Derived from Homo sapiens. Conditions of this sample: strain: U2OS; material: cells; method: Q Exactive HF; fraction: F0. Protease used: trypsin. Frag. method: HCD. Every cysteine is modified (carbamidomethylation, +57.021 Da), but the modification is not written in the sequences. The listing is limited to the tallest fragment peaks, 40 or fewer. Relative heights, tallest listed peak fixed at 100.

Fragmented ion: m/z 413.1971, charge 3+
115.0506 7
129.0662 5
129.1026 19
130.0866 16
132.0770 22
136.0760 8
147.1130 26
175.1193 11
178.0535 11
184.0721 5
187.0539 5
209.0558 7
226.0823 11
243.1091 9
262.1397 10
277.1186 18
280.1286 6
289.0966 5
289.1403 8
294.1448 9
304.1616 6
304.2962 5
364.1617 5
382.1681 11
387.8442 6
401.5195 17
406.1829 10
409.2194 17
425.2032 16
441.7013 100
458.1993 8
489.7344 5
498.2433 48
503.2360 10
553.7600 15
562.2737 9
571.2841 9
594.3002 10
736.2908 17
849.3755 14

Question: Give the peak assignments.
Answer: y1 +K = 147.1130; y2 +D = 262.1397; y3 +Y = 425.2032; y6++ +RDD = 406.1829; y7++ +A = 441.7013; y8++ +I = 498.2433; y9++ +Q = 562.2737; b2 +NQ = 243.1091; y1-H2O = 129.1026; y1-NH3 = 130.0866; y8-NH3++ = 489.7344; y9-NH3++ = 553.7600; b2-NH3 = 226.0823; b4-H2O = 409.2194; internal ARDD = 458.1993; immonium Y = 136.0760

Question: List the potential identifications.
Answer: NQIARDDYDK
Estimated confidence: firm, 99%
Not ruled out: nothing close

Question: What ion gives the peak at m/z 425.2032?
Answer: Identity of m/z 425.2032: y3 - the last 3 residues (YDK), charge 1+.